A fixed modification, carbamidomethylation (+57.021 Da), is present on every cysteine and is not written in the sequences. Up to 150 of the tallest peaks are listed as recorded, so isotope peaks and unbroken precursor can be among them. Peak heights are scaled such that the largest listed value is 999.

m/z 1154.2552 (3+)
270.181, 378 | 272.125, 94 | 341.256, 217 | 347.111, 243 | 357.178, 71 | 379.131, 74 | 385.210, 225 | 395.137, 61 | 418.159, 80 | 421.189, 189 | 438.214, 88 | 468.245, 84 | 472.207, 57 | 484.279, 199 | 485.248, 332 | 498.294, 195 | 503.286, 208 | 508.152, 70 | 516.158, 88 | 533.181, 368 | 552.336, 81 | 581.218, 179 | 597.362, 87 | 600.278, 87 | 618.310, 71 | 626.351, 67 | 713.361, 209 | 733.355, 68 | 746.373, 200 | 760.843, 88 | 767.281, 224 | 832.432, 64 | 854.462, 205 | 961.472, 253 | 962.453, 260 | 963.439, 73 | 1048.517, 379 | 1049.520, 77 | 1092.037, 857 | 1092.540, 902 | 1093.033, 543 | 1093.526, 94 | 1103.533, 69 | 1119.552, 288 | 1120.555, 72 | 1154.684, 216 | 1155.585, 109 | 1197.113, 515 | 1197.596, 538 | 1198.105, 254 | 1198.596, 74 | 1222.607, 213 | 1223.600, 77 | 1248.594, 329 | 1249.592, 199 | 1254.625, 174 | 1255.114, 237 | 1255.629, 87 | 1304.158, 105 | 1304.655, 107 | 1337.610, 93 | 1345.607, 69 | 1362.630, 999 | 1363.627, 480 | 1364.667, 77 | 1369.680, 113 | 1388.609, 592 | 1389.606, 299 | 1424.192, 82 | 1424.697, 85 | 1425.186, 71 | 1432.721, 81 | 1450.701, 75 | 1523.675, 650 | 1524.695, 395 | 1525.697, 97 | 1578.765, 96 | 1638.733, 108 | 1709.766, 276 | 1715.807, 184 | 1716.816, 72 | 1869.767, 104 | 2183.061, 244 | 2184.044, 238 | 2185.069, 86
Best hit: VLGVDLQEVDPIPGAEIHQLDFLSEGADEQVK
Certainty: 99%
Modified residues: none | Intensity explained: 39% | Backbone bonds with an ion: 17 of 31 | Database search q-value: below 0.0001 | Protein's organism: Paracoccus denitrificans
Marked peaks: y20 2+ isotope = 1092.540; y20 2+ = 1092.037; y20 2+ 2nd isotope = 1093.033; y22 2+ = 1197.113; b3 = 270.181; y9 = 962.453; y20 = 2183.061; int LGVD = 385.210; y11 = 1222.607; y4 = 503.286; b8 = 854.462; y7 = 746.373; b5 = 484.279; y15 = 1715.807; y23 2+ = 1254.625; y24 2+ isotope = 1304.655; y24 2+ = 1304.158; y14 = 1578.765; y20 2+ 3rd isotope = 1093.526; int GVD = 272.125; y12 = 1337.610; y8 2+ = 438.214; b6 = 597.362; y26-NH3 2+ isotope = 1424.697; int PGAEI = 468.245; y26-NH3 2+ = 1424.192; y26 2+ = 1432.721; y11 isotope = 1223.600; y13 = 1450.701; y15 isotope = 1716.816; y26-NH3 2+ 2nd isotope = 1425.186; int DLQ = 357.178; y5 = 618.310; int QEVD = 472.207

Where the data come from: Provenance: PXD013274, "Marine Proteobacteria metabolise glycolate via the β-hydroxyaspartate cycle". The sample under study is from Paracoccus denitrificans PD1222. Experimental condition: strain: PD1222; material: cells; time: mid-exponential phase; extract: SDS lysate, tryptic peptides (SP3). Peptides were generated by digestion with trypsin. Note that the instrument was Q Exactive.